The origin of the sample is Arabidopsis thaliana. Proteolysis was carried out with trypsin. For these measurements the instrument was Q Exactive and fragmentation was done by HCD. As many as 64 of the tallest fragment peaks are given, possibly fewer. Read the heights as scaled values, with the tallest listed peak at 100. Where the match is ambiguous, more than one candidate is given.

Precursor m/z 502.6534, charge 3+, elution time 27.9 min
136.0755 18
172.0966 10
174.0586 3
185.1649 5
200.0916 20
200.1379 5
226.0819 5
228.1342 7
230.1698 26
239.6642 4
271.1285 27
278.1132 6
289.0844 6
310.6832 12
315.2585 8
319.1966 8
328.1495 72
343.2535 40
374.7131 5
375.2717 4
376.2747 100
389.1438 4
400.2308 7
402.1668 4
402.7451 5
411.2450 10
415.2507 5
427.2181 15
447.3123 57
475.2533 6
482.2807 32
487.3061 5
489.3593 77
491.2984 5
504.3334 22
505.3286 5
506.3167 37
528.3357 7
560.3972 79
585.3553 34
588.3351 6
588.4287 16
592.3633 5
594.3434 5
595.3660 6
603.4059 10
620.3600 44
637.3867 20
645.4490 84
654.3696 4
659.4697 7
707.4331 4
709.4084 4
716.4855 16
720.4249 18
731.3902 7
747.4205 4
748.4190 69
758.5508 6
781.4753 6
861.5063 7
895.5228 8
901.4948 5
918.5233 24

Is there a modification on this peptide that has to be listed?
Yes. The peptide carries the following: a TMT 6/10/11-plex tag on the N-terminus and a TMT 6/10/11-plex tag on K9.

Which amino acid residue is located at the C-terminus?
That is lysine (K).

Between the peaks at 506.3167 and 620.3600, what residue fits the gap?
The peaks are 114.0433 apart, matching asparagine (N) with residue mass 114.0429.

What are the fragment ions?
ion	m/z
y1	376.2747
y2	489.3593
y3	588.4287
y4	645.4490
b1	343.2535
b2	506.3167
b3	620.3600
b4	748.4190
b5	861.5063
b6	918.5233
b4-NH3	731.3902
b6-NH3	901.4948
a1	315.2585
a3	592.3633
a4	720.4249
internal YN	278.1132
Imm-Y	136.0755
tag ion	230.1698

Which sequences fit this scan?
[TMT6plex]-IYNQLGVIK[TMT6plex]
Conf.: firm